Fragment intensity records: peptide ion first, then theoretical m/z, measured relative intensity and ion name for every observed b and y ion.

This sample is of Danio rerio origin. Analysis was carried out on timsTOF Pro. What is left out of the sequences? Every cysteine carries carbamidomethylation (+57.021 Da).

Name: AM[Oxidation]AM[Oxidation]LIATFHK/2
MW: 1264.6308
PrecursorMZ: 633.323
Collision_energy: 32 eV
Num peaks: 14
219.080 25 b2
284.172 17 y2
290.117 72 b3
431.240 100 y3
437.152 35 b4
532.288 17 y4
550.236 14 b5
603.325 66 y5
663.320 56 b6
716.409 44 y6
829.493 32 y7
835.405 13 b8
976.528 13 y8
1047.566 62 y9

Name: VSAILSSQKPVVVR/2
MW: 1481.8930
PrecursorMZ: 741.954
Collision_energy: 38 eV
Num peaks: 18
258.145 100 b3
274.187 72 y2
371.229 41 b4
373.256 51 y3
472.324 21 y4
484.313 20 b5
569.377 55 y5
571.345 26 b6
658.377 13 b7
697.472 41 y6
786.436 9 b8
825.531 21 y7
912.562 21 y8
914.531 28 b9
999.595 52 y9
1011.583 8 b10
1112.679 30 y10
1225.763 33 y11

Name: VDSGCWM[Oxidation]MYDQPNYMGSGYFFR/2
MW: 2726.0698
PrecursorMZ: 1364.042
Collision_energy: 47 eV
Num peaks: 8
322.187 66 y2
469.256 84 y3
689.341 52 y5
705.266 46 b6
833.394 100 y7
983.342 52 b8
1146.405 70 b9
1389.491 36 b11

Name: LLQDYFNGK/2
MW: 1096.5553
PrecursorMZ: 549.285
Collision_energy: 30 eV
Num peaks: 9
227.175 22 b2
318.177 100 y3
355.234 28 b3
465.246 44 y4
470.261 24 b4
628.309 71 y5
743.336 38 y6
871.394 7 y7
984.479 11 y8

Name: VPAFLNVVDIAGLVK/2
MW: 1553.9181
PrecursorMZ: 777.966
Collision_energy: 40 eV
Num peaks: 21
197.128 27 b2
268.166 59 b3
359.265 8 y3
415.234 47 b4
416.287 41 y4
487.324 21 y5
528.318 23 b5
600.408 64 y6
642.361 8 b6
715.435 29 y7
741.429 40 b7
814.503 100 y8
840.498 18 b8
913.572 26 y9
955.525 44 b9
1027.615 38 y10
1140.699 33 y11
1196.667 8 b12
1287.767 17 y12
1309.751 17 b13
1358.804 20 y13

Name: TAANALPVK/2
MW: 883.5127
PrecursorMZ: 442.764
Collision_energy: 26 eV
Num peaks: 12
244.129 2 b3
246.181 5 y2
343.234 100 y3
358.172 2 b4
429.209 6 b5
456.318 5 y4
527.355 20 y5
542.293 3 b6
639.346 1 b7
641.398 31 y6
712.435 74 y7
783.472 17 y8

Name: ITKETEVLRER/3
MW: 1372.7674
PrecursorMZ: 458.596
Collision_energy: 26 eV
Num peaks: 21
287.166 6 b5^2+
304.162 11 y2
336.711 14 y5^2+
343.234 10 b3
401.221 8 b7^2+
401.233 16 y6^2+
451.756 16 y7^2+
460.263 23 y3
472.277 3 b4
516.278 30 y8^2+
573.324 6 b5
573.347 14 y4
580.325 93 y9^2+
600.335 20 b10^2+
630.849 100 y10^2+
672.415 13 y5
702.367 7 b6
801.435 11 b7
801.458 10 y6
902.505 6 y7
1031.548 6 y8

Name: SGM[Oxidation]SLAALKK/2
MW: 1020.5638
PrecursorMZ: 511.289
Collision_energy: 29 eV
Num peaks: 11
275.208 22 y2
379.128 100 b4
459.329 42 y4
492.212 22 b5
530.366 67 y5
634.286 34 b7
643.450 50 y6
730.482 18 y7
747.371 17 b8
877.518 18 y8
934.539 19 y9

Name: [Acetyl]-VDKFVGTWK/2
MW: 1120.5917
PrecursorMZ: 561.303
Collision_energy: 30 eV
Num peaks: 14
257.113 59 b2
333.192 91 y2
385.208 11 b3
434.240 25 y3
491.261 58 y4
532.277 51 b4
590.330 100 y5
631.345 44 b5
688.366 39 b6
737.398 33 y6
789.414 9 b7
865.493 10 y7
975.493 9 b8
980.520 11 y8